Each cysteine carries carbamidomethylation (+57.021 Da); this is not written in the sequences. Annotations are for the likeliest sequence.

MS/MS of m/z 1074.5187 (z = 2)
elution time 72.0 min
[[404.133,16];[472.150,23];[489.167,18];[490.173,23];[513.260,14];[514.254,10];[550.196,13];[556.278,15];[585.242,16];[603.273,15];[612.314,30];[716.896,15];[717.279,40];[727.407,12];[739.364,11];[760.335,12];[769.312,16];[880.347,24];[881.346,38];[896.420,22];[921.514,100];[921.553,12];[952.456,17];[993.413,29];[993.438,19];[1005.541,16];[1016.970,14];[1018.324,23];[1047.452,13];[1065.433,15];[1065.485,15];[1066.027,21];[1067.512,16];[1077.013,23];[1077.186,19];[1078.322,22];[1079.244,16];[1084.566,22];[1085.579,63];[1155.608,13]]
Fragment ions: {"472.150": "b4-NH3", "489.167": "b4", "513.260": "y4", "585.242": "b5-NH3", "612.314": "y5", "717.279": "b6", "880.347": "b7", "921.514": "y8", "993.438": "b8", "1047.452": "b9-NH3", "1066.027": "parent-NH3²⁺", "1084.566": "y9", "1155.608": "y10"}
Candidates:
1. [+42.0106]-MNNSLDYLAYPVIVSNHR, probability 0.90
Modifications: acetylation on the N-terminus
Elemental formula: C95H146N26O29S
Bonds covered: 8 of 17
Residues whose order the peaks leave open: M1-S4, L5-D6, P11-I13, S15-R18

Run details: Recorded for this sample: organism: Macaca fascicularis; material: sperm. For digestion, trypsin was used. Instrument | timsTOF Pro.